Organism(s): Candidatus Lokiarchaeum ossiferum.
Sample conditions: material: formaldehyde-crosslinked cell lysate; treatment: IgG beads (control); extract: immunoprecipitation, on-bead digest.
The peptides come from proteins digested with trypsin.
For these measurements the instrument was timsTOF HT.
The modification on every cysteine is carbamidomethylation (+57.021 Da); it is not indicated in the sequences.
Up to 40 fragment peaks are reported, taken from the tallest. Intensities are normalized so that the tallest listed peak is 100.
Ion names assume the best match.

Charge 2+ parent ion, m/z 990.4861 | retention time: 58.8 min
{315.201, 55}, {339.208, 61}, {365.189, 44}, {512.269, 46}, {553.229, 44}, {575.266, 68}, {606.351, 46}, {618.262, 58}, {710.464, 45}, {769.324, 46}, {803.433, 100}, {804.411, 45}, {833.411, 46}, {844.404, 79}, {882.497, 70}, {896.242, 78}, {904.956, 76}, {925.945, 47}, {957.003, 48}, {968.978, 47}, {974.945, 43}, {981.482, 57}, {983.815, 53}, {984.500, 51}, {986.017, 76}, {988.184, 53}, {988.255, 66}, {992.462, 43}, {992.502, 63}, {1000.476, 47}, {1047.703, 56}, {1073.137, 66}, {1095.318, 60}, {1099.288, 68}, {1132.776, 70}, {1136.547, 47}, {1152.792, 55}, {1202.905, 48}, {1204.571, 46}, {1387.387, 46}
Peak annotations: 803.433 = y7; 1136.547 = y10 +FAD; 844.404 = b8; 512.269 = b5-H2O; 981.482 = precursor-H2O²⁺
Match: VDTTLDQAFADAETDVLR
Confidence: weak, 60%
Measured neutral mass: 1978.958 Da